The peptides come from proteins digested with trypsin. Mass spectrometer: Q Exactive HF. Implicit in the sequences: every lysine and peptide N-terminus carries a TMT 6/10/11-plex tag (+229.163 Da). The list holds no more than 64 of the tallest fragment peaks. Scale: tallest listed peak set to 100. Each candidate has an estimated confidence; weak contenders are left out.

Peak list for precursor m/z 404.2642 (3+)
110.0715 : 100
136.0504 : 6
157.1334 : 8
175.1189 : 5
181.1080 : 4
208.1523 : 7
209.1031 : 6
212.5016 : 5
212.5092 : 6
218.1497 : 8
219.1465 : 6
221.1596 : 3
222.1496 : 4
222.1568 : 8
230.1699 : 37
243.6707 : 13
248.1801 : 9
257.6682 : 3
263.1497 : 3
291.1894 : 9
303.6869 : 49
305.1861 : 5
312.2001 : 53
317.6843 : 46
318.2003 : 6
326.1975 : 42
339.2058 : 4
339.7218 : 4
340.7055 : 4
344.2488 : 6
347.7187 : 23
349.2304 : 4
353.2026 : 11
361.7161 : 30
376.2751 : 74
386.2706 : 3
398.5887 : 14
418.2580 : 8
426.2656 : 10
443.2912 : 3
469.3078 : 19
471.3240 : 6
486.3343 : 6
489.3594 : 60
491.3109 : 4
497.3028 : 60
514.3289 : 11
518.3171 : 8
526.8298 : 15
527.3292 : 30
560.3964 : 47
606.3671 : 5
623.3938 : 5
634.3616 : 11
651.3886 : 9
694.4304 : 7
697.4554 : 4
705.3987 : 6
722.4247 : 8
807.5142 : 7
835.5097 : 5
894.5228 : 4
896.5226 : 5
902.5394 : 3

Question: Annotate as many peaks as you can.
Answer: 110.0715 -> immonium H; 376.2751 -> y1; 497.3028 -> b3-NH3; 489.3594 -> y2; 560.3964 -> y3; 317.6843 -> b4-NH3++; 326.1975 -> b4++; 230.1699 -> cleaved tag; 361.7161 -> b5++; 398.5887 -> prec-NH3+++; 634.3616 -> b4-NH3; 514.3289 -> b3; 353.2026 -> b5-NH3++; 426.2656 -> b2-NH3; 651.3886 -> b4; 418.2580 -> b6++; 722.4247 -> b5; 807.5142 -> a6; 694.4304 -> a5; 486.3343 -> a3; 705.3987 -> b5-NH3; 209.1031 -> internal AH; 623.3938 -> a4; 835.5097 -> b6; 349.2304 -> y4++; 222.1496 -> b2++; 697.4554 -> y4; 181.1080 -> internal AH-CO; 443.2912 -> b2; 257.6682 -> b3++; 386.2706 -> b1

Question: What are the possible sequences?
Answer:
1. RGAHAIK (confidence 99%)

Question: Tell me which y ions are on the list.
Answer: y1, y2, y3 and y4.

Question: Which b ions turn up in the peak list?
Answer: b1, b2, b3, b4, b5 and b6.

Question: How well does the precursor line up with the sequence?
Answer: Referenced to the computed m/z of 404.2643, the error is -0.3 ppm.

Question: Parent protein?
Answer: Phosphoglycerate mutase (PGAM2, A0A9L0TKB5), residues 40 to 46.